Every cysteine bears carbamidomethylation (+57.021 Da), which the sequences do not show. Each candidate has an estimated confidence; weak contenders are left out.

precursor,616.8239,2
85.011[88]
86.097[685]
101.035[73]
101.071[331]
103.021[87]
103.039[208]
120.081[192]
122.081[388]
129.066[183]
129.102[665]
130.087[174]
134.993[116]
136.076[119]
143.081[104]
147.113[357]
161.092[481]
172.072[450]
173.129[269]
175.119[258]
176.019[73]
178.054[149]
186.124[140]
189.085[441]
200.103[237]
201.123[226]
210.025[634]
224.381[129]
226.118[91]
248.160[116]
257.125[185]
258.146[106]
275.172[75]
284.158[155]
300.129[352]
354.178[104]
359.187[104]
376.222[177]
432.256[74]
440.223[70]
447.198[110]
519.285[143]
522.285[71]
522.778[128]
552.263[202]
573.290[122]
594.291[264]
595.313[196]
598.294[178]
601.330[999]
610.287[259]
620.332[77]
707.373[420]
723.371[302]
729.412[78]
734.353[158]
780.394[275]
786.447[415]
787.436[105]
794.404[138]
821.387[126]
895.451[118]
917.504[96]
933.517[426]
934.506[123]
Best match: (carb)-GAQFGKPQQTK (0.85); another sequence or form (0.15)
PTMs: carbamylation on the N-terminus | Chemical formula: C53H85N17O17 | Share of listed intensity explained: 36% | Backbone bonds with an ion: 8 of 10 | From protein: Eukaryotic translation initiation factor 4B (TIF3, P34167) | Residues: 347-357 | Species: Saccharomyces cerevisiae | Order not shown by the fragments: G5-K6, P7-Q8
Labelled peaks:
* 101.035 = b1
* 101.071 = Imm-Q
* 120.081 = Imm-F
* 129.102 = y1-H2O
* 130.087 = y1-NH3
* 147.113 = y1
* 172.072 = b2
* 248.160 = y2
* 300.129 = b3
* 354.178 = PQQ internal
* 376.222 = y3
* 447.198 = b4
* 522.285 = y9-H2O++
* 522.778 = y9-NH3++
* 601.330 = y5
* 786.447 = y7
* 933.517 = y8

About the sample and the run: Organisms in this study: Chlamydomonas reinhardtii and Saccharomyces cerevisiae. Sample conditions: material: cell lysate; medium: full medium with 2% glucose; extract: GFP-Trap co-immunoprecipitation, on-bead tryptic digest. Proteins were cut into peptides with trypsin. Mass spectrometer used: Q Exactive HF. Multiply charged fragments may be listed at their singly charged m/z, since the data were charge-deconvoluted.